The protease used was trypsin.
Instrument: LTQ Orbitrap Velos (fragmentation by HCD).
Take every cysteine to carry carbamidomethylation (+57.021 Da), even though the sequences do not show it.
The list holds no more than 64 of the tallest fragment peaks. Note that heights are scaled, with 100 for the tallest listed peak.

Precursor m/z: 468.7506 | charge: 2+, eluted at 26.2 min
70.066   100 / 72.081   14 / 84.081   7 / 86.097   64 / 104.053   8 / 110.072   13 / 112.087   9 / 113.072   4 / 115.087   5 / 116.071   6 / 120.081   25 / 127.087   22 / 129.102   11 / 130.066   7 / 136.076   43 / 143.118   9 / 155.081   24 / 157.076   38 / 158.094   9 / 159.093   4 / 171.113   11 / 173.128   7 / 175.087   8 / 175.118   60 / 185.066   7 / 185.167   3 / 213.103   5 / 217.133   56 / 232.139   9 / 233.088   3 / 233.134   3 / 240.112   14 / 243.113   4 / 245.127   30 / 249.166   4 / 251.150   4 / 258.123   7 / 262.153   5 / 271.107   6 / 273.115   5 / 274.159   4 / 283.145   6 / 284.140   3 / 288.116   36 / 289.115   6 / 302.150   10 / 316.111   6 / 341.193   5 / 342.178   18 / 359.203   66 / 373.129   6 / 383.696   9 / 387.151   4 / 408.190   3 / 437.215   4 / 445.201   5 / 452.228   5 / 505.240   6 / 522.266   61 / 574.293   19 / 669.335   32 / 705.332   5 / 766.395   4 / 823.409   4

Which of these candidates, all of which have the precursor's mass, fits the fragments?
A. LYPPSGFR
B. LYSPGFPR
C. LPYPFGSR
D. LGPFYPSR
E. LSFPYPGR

D fits best.

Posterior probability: 99%
Labelled peaks: 175.12: y1 | 262.15: y2 | 359.20: y3 | 522.27: y4 | 669.34: y5 | 766.40: y6 | 383.70: y6 2+ | 823.41: y7 | 171.11: b2 | 158.09: y1-NH3 | 245.13: y2-NH3 | 341.19: y3-H2O | 342.18: y3-NH3 | 505.24: y4-NH3 | 143.12: a2 | 127.09: internal-GP-CO | 155.08: internal-GP | 302.15: internal-GPF | 408.19: internal-PFY | 70.07: imm(P) | 86.10: imm(L/I) | 112.09: imm(R-NH3) | 120.08: imm(F) | 136.08: imm(Y)